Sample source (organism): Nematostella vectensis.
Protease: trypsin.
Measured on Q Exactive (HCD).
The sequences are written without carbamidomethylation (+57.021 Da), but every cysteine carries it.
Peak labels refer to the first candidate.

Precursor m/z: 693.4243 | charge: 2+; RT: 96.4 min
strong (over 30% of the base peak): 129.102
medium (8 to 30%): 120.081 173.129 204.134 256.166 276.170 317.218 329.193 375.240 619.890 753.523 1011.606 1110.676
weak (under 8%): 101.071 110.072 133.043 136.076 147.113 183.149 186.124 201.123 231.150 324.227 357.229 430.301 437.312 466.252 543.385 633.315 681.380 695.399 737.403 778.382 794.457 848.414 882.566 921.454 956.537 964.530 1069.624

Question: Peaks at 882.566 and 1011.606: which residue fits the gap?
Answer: A difference of 129.040 is observed; it matches glutamate (E), residue mass 129.043.

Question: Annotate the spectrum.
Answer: y1+ +K 147.113, y2+ +G 204.134, y3+ +L 317.218, y4+ +L 430.301, y5+ +L 543.385, y7+ +PI 753.523, y8+ +E 882.566, y9+ +E 1011.606, y10+ +V 1110.676, y11++ +K 619.890, b2+ +FK 276.170, b3+ +V 375.240, b8+ 956.537, b9+ +L 1069.624, y1-H2O+ 129.102, y2-H2O+ 186.124, b3-H2O+ 357.229, int(PIL) 324.227, int(PILL) 437.312, F immonium 120.081

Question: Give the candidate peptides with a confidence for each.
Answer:
#1 FKVEEPILLLGK [99%]

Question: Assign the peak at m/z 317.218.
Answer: Assignment for m/z 317.218: y3+, i.e. the last 3 residues (LGK), charge 1+.

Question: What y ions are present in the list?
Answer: y1, y2, y3, y4, y5, y7, y8, y9, y10 and y11.

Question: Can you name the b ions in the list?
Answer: b2, b3, b8 and b9.